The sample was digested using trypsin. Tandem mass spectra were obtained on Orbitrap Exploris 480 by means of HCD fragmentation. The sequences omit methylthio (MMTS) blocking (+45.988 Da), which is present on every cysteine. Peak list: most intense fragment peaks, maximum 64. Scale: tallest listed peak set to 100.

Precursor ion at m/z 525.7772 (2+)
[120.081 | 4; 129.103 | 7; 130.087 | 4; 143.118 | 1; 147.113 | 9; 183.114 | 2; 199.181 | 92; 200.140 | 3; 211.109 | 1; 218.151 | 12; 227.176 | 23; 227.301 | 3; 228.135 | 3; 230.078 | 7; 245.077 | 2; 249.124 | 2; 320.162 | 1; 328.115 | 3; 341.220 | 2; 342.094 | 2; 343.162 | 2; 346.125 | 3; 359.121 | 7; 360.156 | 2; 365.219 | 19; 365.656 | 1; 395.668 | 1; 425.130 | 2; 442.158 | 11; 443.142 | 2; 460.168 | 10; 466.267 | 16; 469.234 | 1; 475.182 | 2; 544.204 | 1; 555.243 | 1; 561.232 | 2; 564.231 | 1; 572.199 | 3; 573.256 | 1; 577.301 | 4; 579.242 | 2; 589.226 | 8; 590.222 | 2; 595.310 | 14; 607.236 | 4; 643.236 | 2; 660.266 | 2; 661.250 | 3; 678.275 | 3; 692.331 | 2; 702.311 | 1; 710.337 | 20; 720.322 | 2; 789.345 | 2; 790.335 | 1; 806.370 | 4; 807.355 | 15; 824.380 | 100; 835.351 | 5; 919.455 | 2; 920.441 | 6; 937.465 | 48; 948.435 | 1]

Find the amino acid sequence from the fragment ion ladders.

A neutral mass of 1049.540 Da follows from the precursor at m/z 525.7772 with charge 2+.

y series | from C-terminus | start H2O + H+ (19.018):
y1 147.113: +128.095 = K
y2 218.151: +71.038 = A
y3 365.219: +147.068 = F
y4 466.267: +101.048 = T
y5 595.310: +129.043 = E
y6 710.337: +115.027 = D
y7 824.380: +114.043 = N
y8 937.465: +113.085 = L/I
Subtract the last y ion from the whole peptide (MH+): 113.08 = L/I

b-ion ladder, read starting at the N-terminus, from a single proton (1.007):
b2 227.176: +226.169 = maybe L/I + L/I
b3 341.220: +114.044 = N

The peptide in the match is ILNDETFAK, at 1049.539 Da by calculation. The steps do not tell L from I, so the letters chosen there are not shown by the ladders.

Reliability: near certain, 99%
Assigned peaks:
ion	m/z
y1	147.113
y2	218.151
y3	365.219
y4	466.267
y5	595.310
y6	710.337
y7	824.380
y8	937.465
y8^2	469.234
b2	227.176
b3	341.220
y1-H2O	129.103
y1-NH3	130.087
y2-H2O	200.140
y5-H2O	577.301
y6-H2O	692.331
y7-H2O	806.370
y7-NH3	807.355
y8-H2O	919.455
y8-NH3	920.441
a2	199.181
internal LN	228.135
internal ND	230.078
internal DE	245.077
internal TF	249.124
internal TFA	320.162
internal DET-H2O	328.115
internal LND	343.162
internal DET	346.125
internal NDE	359.121
internal NDET	460.168
imm(F)	120.081